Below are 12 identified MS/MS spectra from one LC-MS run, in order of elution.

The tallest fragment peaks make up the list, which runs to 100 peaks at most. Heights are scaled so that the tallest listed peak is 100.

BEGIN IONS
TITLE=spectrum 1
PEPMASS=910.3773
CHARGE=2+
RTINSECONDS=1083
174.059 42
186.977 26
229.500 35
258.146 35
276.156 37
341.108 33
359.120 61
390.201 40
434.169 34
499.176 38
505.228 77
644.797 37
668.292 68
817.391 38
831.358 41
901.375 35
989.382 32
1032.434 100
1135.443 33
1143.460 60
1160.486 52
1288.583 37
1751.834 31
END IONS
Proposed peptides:
  (ac)-MENDKQSNYYDNEK (confidence 99%)
Monoisotopic mass: 1818.7367 Da; Bond coverage: 9 of 13; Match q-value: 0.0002; Observed mass: 1818.740 Da
What each peak is: 276.16 y2, 390.20 y3, 505.23 y4, 668.29 y5, 831.36 y6, 1032.43 y8, 1160.49 y9, 1288.58 y10, 644.80 y10++, 174.06 b1, 258.15 y2-H2O, 1143.46 y9-NH3, 1135.44 b9-NH3, 901.38 p-H2O++, 341.11 internal-END-H2O, 359.12 internal-END

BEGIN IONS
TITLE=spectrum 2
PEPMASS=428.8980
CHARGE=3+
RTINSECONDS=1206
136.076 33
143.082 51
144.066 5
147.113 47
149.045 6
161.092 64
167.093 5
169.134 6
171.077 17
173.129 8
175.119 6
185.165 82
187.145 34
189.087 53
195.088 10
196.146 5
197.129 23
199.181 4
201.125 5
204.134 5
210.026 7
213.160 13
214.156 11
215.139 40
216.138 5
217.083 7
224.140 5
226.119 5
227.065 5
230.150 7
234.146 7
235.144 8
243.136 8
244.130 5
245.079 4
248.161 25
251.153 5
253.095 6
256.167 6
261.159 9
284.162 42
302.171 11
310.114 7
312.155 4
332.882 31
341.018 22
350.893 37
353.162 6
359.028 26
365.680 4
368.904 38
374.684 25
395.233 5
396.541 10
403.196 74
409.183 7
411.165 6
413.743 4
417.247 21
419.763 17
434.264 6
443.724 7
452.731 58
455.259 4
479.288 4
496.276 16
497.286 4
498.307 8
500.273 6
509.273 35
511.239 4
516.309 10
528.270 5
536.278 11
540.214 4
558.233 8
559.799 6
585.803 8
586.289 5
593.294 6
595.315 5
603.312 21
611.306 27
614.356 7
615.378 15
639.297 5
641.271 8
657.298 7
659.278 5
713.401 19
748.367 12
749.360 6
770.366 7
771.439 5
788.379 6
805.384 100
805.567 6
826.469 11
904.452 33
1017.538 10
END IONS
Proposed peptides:
  LEDTLSQHITK (confidence 90%)
Monoisotopic mass: 1283.6721 Da; Bond coverage: 6 of 10; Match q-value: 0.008; Observed mass: 1283.672 Da
What each peak is: 147.11 y1, 248.16 y2, 498.31 y4, 713.40 y6, 826.47 y7, 413.74 y7++, 243.14 b2, 230.15 y2-H2O, 455.26 y8-H2O++, 770.37 b7-NH3, 215.14 a2

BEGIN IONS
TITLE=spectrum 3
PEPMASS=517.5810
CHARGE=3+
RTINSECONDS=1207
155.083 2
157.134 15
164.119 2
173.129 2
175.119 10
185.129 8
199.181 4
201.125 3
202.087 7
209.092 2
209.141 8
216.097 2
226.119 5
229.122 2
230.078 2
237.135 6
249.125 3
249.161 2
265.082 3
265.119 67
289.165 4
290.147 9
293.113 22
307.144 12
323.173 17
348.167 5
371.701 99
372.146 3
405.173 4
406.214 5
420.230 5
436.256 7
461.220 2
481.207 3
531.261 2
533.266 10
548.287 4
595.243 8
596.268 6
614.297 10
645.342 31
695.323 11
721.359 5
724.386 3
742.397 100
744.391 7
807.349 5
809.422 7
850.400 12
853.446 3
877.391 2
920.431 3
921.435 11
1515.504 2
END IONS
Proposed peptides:
  HVEDNFYIKDDR (confidence 90%)
Monoisotopic mass: 1549.7161 Da; Bond coverage: 8 of 11; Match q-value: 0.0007; Observed mass: 1549.721 Da
What each peak is: 175.12 y1, 290.15 y2, 405.17 y3, 533.27 y4, 809.42 y6, 237.14 b2, 481.21 b4, 595.24 b5, 348.17 b3-H2O, 209.14 a2
Further peaks fit a co-eluting peptide: YEPPQIC(cam)K/2 at m/z 517.75, with 293.11 b2, 307.14 y2, 420.23 y3, 548.29 y4, 645.34 y5, 742.40 y6

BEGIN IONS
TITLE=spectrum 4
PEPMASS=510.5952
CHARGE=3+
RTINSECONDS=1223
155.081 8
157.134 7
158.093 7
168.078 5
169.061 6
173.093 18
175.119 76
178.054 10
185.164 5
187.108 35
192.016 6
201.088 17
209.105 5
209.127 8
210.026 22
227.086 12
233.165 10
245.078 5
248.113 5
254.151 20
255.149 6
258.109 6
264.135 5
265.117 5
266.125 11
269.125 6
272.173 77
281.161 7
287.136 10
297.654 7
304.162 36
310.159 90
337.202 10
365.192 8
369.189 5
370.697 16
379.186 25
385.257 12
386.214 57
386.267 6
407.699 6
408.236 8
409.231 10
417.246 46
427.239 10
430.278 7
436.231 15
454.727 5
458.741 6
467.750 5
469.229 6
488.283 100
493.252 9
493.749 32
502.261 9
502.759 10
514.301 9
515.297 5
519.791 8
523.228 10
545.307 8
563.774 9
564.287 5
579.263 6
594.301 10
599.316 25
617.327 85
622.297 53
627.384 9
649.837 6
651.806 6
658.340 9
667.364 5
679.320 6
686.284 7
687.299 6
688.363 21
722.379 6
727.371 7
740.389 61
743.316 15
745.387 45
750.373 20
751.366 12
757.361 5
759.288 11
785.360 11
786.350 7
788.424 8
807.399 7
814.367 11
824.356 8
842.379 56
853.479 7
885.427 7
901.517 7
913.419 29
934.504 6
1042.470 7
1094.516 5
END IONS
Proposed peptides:
  DVNYHIDKDGVVR (confidence 90%)
Monoisotopic mass: 1528.7634 Da; Bond coverage: 9 of 12; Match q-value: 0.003; Observed mass: 1528.764 Da
What each peak is: 175.12 y1, 430.28 y4, 545.31 y5, 337.20 y6++, 788.42 y7, 901.52 y8, 519.79 y9++, 658.34 y11++, 579.26 b10++, 158.09 y1-NH3, 649.84 y11-NH3++, 187.11 a2

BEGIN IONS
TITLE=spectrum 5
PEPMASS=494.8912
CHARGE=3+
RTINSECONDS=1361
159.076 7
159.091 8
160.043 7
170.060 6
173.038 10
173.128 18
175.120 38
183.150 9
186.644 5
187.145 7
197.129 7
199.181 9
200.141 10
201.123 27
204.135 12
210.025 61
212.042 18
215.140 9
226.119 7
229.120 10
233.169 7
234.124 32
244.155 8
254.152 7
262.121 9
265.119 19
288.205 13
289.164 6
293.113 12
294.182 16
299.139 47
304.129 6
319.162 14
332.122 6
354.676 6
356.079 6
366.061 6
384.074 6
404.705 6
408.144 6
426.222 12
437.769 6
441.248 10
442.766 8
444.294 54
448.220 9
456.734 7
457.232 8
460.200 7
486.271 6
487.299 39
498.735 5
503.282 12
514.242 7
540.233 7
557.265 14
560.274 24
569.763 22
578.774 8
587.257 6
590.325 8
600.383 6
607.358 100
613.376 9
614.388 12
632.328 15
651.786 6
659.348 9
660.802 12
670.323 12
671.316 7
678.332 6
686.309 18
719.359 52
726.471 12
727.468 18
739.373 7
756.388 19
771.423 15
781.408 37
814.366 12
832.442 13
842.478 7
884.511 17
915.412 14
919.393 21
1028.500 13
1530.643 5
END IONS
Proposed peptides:
  YYEDNKNDFFK (confidence 90%)
Monoisotopic mass: 1481.6463 Da; Bond coverage: 6 of 10; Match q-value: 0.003; Observed mass: 1481.652 Da
What each peak is: 294.18 y2, 441.25 y3, 670.32 y5, 456.73 y7++, 514.24 y8++, 578.77 y9++, 448.22 y7-NH3++, 569.76 y9-H2O++, 651.79 y10-NH3++, 299.14 a2
Further peaks fit a co-eluting peptide: ASLSEALDGK/2 at m/z 495.76, with 159.08 b2, 204.14 y2, 319.16 y3, 503.28 y5, 632.33 y6, 719.36 y7, 832.44 y8

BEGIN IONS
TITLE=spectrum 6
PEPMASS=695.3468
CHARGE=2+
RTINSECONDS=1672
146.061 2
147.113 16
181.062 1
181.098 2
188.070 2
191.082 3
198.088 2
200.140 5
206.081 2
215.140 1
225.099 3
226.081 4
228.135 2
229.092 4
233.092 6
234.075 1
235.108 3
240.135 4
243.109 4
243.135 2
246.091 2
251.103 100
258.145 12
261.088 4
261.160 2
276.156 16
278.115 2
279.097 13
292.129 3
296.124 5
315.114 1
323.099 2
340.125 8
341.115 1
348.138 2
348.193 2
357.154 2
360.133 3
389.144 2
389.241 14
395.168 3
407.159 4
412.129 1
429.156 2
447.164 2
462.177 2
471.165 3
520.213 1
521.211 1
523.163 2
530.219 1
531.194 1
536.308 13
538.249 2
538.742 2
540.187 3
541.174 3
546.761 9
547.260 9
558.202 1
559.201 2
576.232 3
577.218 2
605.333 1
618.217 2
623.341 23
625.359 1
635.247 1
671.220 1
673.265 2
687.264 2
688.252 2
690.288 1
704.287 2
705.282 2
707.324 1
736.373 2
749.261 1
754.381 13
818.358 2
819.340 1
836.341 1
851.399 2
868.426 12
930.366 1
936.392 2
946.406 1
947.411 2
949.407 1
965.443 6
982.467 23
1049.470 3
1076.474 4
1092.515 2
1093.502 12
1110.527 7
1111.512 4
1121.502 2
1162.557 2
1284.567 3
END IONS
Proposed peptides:
  NLILNDMEHYK (confidence 90%)
Monoisotopic mass: 1388.6758 Da; Bond coverage: 5 of 10; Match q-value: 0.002; Observed mass: 1388.679 Da
What each peak is: 147.11 y1, 707.32 y5, 936.39 y7, 1049.47 y8, 1162.56 y9, 228.14 b2, 690.29 y5-NH3, 200.14 a2
Further peaks fit a co-eluting peptide: DYQNNMSFLEK/2 at m/z 694.81, with 276.16 y2, 279.10 b2, 389.24 y3, 407.16 b3, 536.31 y4, 623.34 y5, 754.38 y6, 868.43 y7, 982.47 y8, 1110.53 y9

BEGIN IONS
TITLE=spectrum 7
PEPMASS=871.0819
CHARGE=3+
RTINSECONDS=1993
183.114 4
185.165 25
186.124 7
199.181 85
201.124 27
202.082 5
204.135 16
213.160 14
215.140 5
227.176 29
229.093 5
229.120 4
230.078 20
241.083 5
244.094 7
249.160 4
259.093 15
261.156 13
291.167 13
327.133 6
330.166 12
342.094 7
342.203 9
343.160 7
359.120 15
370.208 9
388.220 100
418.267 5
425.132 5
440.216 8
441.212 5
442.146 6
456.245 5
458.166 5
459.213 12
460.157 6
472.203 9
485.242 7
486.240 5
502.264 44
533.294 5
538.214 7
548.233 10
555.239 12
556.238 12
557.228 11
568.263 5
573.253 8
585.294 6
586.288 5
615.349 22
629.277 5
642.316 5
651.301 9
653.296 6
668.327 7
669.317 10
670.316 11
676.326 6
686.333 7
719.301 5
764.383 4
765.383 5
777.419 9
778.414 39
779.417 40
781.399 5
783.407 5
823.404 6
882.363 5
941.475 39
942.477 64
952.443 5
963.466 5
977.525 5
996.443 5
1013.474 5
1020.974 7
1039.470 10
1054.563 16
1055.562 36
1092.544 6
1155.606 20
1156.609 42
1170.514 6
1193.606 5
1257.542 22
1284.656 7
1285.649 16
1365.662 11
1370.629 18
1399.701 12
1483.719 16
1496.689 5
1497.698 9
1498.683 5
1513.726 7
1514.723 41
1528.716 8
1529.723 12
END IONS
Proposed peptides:
  SIEEIDNNNVIISMSEFKGDDNK (confidence 90%)
Monoisotopic mass: 2610.2119 Da; Bond coverage: 13 of 22; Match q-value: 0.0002; Observed mass: 2610.224 Da
What each peak is: 261.16 y2, 548.23 y5, 676.33 y6, 823.40 y7, 952.44 y8, 1039.47 y9, 1170.51 y10, 1257.54 y11, 629.28 y11++, 1370.63 y12, 1483.72 y13, 201.12 b2, 330.17 b3, 459.21 b4, 183.11 b2-H2O, 669.32 b6-H2O

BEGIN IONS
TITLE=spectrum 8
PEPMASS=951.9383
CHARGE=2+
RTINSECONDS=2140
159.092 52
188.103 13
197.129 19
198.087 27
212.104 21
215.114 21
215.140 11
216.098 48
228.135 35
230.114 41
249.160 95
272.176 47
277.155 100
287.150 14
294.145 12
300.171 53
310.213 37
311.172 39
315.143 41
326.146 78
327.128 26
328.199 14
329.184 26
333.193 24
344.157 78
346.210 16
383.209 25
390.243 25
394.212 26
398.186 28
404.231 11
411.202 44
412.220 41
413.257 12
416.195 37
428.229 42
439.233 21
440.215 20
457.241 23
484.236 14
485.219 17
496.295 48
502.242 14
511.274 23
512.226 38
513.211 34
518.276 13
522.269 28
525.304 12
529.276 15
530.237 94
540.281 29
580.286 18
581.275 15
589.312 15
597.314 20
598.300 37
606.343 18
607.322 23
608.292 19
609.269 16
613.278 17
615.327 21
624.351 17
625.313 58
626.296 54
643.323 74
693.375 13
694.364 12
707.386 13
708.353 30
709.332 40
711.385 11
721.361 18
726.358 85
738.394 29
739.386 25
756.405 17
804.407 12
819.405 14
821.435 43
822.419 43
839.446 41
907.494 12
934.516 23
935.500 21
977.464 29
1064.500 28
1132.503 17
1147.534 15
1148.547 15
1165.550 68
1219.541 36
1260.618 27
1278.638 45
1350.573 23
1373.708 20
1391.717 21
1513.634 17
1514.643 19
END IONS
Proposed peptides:
  IYLYMSGYNDMEYIK (confidence 90%)
Monoisotopic mass: 1901.8580 Da; Bond coverage: 5 of 14; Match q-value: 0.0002; Observed mass: 1901.862 Da
What each peak is: 1132.50 y9, 1219.54 y10, 1350.57 y11, 1513.63 y12, 277.16 b2, 390.24 b3, 249.16 a2, 1514.64 y12 isotope

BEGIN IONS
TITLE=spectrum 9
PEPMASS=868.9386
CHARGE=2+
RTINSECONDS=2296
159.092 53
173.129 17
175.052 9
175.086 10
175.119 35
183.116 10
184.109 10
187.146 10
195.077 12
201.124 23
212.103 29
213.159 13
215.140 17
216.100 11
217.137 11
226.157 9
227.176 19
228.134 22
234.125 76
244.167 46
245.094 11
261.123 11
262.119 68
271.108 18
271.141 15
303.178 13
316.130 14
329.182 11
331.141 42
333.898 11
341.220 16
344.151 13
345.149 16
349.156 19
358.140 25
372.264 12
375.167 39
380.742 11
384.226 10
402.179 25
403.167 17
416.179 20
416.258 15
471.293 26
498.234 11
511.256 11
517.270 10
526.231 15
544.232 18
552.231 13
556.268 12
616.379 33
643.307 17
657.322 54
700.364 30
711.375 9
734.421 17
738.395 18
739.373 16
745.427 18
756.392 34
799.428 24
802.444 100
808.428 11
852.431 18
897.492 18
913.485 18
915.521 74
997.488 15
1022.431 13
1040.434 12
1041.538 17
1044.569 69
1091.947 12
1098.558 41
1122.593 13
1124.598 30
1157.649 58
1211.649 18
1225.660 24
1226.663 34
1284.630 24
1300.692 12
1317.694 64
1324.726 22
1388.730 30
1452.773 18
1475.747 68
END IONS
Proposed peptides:
  NFSAC(cam)LELGESLLQR (confidence 99%)
Monoisotopic mass: 1735.8563 Da; Bond coverage: 12 of 14; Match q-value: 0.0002; Observed mass: 1735.863 Da
What each peak is: 175.12 y1, 303.18 y2, 416.26 y3, 616.38 y5, 745.43 y6, 802.44 y7, 915.52 y8, 1044.57 y9, 1157.65 y10, 1317.69 y11, 1388.73 y12, 1475.75 y13, 262.12 b2, 349.16 b3, 245.09 b2-NH3, 331.14 b3-H2O, 402.18 b4-H2O, 403.17 b4-NH3, 234.13 a2

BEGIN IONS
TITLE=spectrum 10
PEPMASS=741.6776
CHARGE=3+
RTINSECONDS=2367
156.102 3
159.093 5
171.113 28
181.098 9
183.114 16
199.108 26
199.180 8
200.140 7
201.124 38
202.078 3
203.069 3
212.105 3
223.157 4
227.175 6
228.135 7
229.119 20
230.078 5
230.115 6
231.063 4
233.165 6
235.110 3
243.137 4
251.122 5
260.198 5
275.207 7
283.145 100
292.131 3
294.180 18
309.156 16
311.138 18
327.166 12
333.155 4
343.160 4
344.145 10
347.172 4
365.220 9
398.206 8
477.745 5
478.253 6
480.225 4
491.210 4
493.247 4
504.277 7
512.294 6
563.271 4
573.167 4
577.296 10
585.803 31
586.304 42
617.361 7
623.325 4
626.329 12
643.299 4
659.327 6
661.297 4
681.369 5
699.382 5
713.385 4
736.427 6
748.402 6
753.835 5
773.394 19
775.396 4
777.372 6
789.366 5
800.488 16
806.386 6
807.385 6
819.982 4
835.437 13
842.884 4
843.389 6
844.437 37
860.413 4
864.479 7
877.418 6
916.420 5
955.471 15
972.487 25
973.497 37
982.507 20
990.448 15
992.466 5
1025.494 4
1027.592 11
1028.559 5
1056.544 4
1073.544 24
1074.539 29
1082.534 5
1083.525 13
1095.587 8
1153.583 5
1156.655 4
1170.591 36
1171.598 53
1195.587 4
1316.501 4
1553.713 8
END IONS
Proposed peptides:
  EVYFMNDNDLFSMLNDKK (confidence 90%)
Monoisotopic mass: 2222.0024 Da; Bond coverage: 11 of 17; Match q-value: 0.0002; Observed mass: 2222.011 Da
What each peak is: 275.21 y2, 504.28 y4, 617.36 y5, 748.40 y6, 835.44 y7, 982.51 y8, 1095.59 y9, 1553.71 y13, 777.37 y13++, 842.88 y14++, 916.42 y15++, 229.12 b2, 201.12 a2, 843.39 y14++ isotope
Further peaks fit a co-eluting peptide: YFPTQAFNFAFK/2 at m/z 740.87, with 294.18 y2, 311.14 b2, 365.22 y3, 626.33 y5, 773.39 y6, 844.44 y7, 972.49 y8, 1073.54 y9, 1170.59 y10

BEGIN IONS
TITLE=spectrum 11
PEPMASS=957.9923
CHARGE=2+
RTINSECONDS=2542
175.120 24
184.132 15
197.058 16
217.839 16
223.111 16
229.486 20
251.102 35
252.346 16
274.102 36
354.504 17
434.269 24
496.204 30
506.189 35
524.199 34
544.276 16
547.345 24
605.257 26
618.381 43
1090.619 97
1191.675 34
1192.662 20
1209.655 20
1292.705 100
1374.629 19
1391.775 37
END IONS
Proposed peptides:
  SGESYVTTPFDIALSISK (confidence 90%)
Monoisotopic mass: 1913.9622 Da; Bond coverage: 8 of 17; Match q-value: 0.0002; Observed mass: 1913.970 Da
What each peak is: 434.27 y4, 547.35 y5, 618.38 y6, 1090.62 y10, 1191.68 y11, 1292.71 y12, 1391.78 y13, 274.10 b3, 524.20 b5, 506.19 b5-H2O, 605.26 b6-H2O, 496.20 a5, 251.10 internal-SY, 544.28 internal-PFDIA

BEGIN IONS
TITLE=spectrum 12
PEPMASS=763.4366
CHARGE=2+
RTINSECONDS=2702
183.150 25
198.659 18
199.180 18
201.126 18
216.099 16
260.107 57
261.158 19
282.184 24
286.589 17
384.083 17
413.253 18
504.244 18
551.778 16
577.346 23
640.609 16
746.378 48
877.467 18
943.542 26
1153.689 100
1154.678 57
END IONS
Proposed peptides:
  VC(cam)LPIC(cam)LILAPTR (confidence 90%)
Monoisotopic mass: 1524.8520 Da; Bond coverage: 3 of 12; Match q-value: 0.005; Observed mass: 1524.859 Da
What each peak is: 943.54 y8, 1153.69 y10, 577.35 y10++, 260.11 b2, 282.18 internal-LAP

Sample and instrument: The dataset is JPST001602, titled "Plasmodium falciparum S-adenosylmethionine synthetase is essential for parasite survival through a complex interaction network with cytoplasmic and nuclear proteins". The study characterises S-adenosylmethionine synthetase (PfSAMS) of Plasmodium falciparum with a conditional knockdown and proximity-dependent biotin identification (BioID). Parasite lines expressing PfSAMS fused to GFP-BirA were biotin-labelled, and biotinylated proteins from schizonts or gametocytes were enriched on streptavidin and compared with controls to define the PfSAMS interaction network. Conditions of this sample: organism: Plasmodium falciparum; strain: NF54; extract: streptavidin pull-down of biotinylated proteins; method: nanoLC-MS/MS Orbitrap Exploris 480 DDA positive mode. For digestion, trypsin was used. The experiment used HCD for fragmentation.